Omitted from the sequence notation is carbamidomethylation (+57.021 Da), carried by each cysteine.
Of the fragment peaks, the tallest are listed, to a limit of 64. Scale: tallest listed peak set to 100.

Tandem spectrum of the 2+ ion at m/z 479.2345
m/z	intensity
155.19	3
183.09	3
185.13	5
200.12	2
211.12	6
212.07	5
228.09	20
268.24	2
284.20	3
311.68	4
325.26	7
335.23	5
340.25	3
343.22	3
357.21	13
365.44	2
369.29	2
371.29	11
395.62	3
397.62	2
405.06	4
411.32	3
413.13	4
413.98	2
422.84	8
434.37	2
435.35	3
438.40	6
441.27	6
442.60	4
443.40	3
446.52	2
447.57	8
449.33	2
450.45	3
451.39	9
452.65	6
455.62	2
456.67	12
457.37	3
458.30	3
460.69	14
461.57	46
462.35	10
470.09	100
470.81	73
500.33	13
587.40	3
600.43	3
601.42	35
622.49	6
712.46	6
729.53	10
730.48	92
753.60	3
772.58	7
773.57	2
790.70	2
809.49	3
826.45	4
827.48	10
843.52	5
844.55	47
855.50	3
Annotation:
155.19 y1 +K[+8.0142]
284.20 y2 +E
371.29 y3 +S
500.33 y4 +E
601.42 y5 +T
730.48 y6 +E
844.55 y7 +N
422.84 y7^2+
228.09 b2 +IN
357.21 b3 +E
587.40 b5 +TE
712.46 y6-H2O
826.45 y7-H2O
827.48 y7-NH3
211.12 b2-NH3
340.25 b3-NH3
441.27 b4-NH3
200.12 a2
470.09 p-H2O^2+
Call: INETESEK[+8.0142], secure
Modified residues: a heavy SILAC label on K8
Elemental formula: C32[13C]6H64N8[15N]2O18
Monoisotopic mass: 956.4542 Da
Share of listed intensity explained: 55%
Protein match: ATP-dependent Clp protease ATP-binding subunit ClpC (clpC, Q99W78)
Residues: 491-498
Taxon: Staphylococcus aureus
Measured neutral mass: 956.454 Da
Order not fixed by the main ion series: none

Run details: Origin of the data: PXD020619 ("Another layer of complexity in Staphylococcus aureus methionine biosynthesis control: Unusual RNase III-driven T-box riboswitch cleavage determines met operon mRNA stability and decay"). The sample derives from Staphylococcus aureus subsp. aureus str. Newman. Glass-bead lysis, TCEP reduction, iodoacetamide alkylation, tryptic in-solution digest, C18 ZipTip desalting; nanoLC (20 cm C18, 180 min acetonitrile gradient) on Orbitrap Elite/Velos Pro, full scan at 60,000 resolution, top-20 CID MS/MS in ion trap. Proteolysis was carried out with trypsin. Fragment ions were generated by CID. The fragment scans are low resolution (about ±0.5 m/z).